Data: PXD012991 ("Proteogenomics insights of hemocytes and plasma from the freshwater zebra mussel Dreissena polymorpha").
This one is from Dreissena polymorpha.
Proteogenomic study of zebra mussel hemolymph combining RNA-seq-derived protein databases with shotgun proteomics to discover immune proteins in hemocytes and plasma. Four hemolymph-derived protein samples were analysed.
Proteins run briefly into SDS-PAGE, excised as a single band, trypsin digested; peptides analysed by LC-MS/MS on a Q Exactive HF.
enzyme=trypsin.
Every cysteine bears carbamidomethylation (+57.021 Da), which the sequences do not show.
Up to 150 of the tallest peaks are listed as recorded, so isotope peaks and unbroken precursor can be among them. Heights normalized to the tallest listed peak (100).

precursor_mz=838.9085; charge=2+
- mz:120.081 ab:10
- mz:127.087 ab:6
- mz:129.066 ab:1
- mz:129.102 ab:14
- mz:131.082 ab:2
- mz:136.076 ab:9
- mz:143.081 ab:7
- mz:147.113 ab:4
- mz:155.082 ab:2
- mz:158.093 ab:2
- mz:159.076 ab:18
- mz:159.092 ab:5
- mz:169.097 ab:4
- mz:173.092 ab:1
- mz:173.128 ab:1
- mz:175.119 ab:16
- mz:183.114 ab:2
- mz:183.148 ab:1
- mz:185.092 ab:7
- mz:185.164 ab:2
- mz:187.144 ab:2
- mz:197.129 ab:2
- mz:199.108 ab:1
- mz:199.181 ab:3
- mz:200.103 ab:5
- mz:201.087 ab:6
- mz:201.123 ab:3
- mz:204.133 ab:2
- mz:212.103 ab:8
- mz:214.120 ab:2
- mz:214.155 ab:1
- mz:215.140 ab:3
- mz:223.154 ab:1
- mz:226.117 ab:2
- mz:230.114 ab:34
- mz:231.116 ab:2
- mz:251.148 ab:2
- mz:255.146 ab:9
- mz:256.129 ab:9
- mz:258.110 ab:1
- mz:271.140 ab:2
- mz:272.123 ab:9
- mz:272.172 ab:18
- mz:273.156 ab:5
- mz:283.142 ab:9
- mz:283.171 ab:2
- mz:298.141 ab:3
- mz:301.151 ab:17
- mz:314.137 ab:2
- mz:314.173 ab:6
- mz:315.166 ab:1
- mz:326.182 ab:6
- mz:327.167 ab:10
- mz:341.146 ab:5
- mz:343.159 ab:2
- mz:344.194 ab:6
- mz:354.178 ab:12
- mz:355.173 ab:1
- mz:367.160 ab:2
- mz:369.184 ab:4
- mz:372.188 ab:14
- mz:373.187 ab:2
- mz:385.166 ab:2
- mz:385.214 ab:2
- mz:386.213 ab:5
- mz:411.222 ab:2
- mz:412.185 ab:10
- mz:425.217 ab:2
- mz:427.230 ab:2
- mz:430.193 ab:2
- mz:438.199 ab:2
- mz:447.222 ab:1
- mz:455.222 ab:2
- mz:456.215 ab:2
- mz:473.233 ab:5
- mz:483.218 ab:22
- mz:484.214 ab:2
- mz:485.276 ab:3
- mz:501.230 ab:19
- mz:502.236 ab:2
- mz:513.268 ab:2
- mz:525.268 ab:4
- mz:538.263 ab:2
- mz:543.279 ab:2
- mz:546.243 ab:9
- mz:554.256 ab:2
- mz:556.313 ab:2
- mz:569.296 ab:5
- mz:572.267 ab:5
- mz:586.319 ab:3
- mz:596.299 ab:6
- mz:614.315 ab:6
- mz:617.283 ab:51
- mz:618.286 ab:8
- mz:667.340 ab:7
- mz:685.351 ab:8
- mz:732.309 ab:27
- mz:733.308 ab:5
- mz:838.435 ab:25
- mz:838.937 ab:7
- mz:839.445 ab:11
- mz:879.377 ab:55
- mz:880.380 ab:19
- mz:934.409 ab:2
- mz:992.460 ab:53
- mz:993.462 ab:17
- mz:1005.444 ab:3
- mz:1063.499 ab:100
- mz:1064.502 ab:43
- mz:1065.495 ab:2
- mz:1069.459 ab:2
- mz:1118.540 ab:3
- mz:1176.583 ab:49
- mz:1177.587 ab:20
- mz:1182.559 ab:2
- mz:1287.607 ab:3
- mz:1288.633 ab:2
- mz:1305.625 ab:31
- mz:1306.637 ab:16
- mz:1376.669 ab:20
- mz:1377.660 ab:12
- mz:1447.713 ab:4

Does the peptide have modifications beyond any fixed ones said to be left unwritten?
No, there is none to report.

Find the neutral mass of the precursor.
Applying (m/z − 1.00728) × 2 yields 1675.802 Da.

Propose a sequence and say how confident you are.
1. TGAAAEIALFDACNPR, secure

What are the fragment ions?
120.081 is imm. F, 129.066 is int(GA), 131.082 is a2, 143.081 is int(AA), 158.093 is y1-NH3, 159.076 is b2, 173.092 is int(AE-CO), 175.119 is y1, 200.103 is int(GAA), 201.087 is int(AE), 212.103 is b3-H2O, 214.120 is int(AAA), 230.114 is b3, 231.116 is b3 isotope, 255.146 is y2-NH3, 271.140 is int(GAAA), 272.123 is int(AAE), 272.172 is y2, 273.156 is a4, 283.142 is b4-H2O, 301.151 is b4, 314.173 is int(AEI), 343.159 is int(AAAE), 344.194 is a5, 354.178 is b5-H2O, 369.184 is y3-NH3, 372.188 is b5, 386.213 is y3, 447.222 is int(ALFD), 473.233 is a6, 483.218 is b6-H2O, 501.230 is b6, 502.236 is b6 isotope, 546.243 is y4, 586.319 is a7, 596.299 is b7-H2O, 614.315 is b7, 617.283 is y5, 618.286 is y5 isotope, 667.340 is b8-H2O, 685.351 is b8, 732.309 is y6, 733.308 is y6 isotope, 879.377 is y7, 880.380 is y7 isotope, 992.460 is y8, 993.462 is y8 isotope, 1063.499 is y9, 1064.502 is y9 isotope, 1065.495 is y9 2nd isotope, 1176.583 is y10, 1177.587 is y10 isotope, 1287.607 is y11-H2O, 1305.625 is y11, 1306.637 is y11 isotope, 1376.669 is y12, 1447.713 is y13

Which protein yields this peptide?
Platelet-derived growth factor (PDGF) family profile domain-containing protein (DPMN_116218, A0A9D4QTC7), residues 69 to 84.

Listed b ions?
b2, b3, b4, b5, b6, b7 and b8.